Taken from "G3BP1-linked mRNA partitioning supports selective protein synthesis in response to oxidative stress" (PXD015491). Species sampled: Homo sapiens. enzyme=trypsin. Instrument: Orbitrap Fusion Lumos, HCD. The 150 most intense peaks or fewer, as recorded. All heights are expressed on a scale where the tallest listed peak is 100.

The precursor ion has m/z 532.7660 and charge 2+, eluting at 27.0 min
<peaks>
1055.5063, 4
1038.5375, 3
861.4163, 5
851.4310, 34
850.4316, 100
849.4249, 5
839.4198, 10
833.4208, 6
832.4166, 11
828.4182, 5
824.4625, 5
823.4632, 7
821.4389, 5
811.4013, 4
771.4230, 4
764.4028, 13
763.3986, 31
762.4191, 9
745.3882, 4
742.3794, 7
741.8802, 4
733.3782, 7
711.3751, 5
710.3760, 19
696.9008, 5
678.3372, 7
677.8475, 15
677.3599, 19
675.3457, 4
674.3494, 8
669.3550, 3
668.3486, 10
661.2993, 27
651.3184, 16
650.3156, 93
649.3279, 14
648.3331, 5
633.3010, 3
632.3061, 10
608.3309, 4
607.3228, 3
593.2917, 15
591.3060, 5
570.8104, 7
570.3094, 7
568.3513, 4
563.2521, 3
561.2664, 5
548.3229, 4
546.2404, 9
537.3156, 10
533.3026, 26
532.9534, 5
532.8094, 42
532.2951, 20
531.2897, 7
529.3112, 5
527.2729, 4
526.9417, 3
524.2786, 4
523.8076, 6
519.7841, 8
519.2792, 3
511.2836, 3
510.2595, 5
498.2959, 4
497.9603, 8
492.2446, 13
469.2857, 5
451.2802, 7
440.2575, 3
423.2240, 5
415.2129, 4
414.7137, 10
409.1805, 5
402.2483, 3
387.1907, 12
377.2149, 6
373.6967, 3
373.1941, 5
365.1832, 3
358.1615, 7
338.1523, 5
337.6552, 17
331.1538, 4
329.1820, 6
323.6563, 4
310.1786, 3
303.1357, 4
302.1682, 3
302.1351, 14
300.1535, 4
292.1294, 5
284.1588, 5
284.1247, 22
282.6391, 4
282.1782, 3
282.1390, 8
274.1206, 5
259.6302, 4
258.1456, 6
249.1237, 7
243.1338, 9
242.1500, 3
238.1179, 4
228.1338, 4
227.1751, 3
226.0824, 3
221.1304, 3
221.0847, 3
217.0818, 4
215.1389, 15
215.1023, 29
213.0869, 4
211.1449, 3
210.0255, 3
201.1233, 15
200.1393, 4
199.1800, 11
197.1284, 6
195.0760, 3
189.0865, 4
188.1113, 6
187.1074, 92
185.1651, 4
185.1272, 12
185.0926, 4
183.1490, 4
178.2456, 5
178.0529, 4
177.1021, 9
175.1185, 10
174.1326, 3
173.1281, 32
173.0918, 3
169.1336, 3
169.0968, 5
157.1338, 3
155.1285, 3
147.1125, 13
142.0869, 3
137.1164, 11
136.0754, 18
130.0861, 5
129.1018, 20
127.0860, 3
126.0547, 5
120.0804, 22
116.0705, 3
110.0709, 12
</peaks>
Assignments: y1 185.1272, y3 329.1820, y4 492.2446, y5 593.2917, y6 650.3156, y7 763.3986, y8 850.4316, b2 215.1023, b3 302.1351, y6-H2O 632.3061, y7-H2O 745.3882, y7-H2O++ 373.1941, y8-H2O 832.4166, b3-H2O 284.1247, a2 187.1074, SL-CO internal 173.1281, SL internal 201.1233, SLG internal 258.1456, imm. Y 136.0754, SL-CO internal isotope 174.1326, a2 isotope 188.1113, b3 isotope 303.1357, y7-H2O++ isotope 373.6967, y6 isotope 651.3184, y7 isotope 764.4028, y8-H2O isotope 833.4208, y8 isotope 851.4310
ID: DVSLGTYGSR(+10.01)
Probability: 0.99
Calculated monoisotopic mass: 1063.5174 Da
Intensity explained: 42%
Bonds covered: 7 of 9
Protein: 182 kDa tankyrase-1-binding protein (TNKS1BP1, Q9C0C2)
Location: 934-943
Organism: Homo sapiens
Residues the ladder does not order: D1-V2, G8-S9